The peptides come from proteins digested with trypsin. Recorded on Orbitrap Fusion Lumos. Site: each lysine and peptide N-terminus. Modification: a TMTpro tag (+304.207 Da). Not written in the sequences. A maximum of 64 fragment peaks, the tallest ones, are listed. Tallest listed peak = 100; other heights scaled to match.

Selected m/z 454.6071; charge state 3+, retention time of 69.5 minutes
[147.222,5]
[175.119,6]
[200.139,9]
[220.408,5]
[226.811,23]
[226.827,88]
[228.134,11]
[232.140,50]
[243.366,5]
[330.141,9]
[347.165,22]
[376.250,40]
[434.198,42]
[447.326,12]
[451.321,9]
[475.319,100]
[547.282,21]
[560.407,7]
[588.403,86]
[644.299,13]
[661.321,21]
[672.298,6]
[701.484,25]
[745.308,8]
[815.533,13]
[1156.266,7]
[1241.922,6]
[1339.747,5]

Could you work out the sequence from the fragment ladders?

The 3+ precursor at m/z 454.6071 corresponds to a neutral mass of 1360.799 Da.

With water plus a proton (19.018) as the starting point, the y ladder from the C-terminus reads:
y1 175.119: +156.101 = R
y2 232.140: +57.021 = G
y3 347.165: +115.025 = perhaps D
y4 434.198: +87.033 = S
y5 547.282: +113.084 = L/I
y6 661.321: +114.039 = N
Gap between the last y ion and the whole peptide (MH+): 700.49 = a stretch of undetermined residues

Take a proton (1.007) as the start and read the b series from the N-terminus:
b1 376.250: +375.243 = A with the terminal +304.21
b2 475.319: +99.069 = V
b3 588.403: +113.084 = L/I
b4 701.484: +113.081 = L/I
b5 815.533: +114.049 = N

Result: AVLLNLS[115.025 Da]GR, incomplete where a mass is shown. Mass does not tell L from I, so L stands for either.

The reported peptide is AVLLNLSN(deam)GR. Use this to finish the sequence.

N(deam) accounts for the 115.025 gap (calc. 115.027).
Peptide mass: 1360.800 Da (calculated).

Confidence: firm
Labelled peaks:
175.119 y1
200.139 int. LN-CO
228.134 int. LN
232.140 y2
330.141 y3-NH3
347.165 y3
376.250 b1
434.198 y4
447.326 a2
475.319 b2
547.282 y5
560.407 a3
588.403 b3
644.299 y6-NH3
661.321 y6
701.484 b4
815.533 b5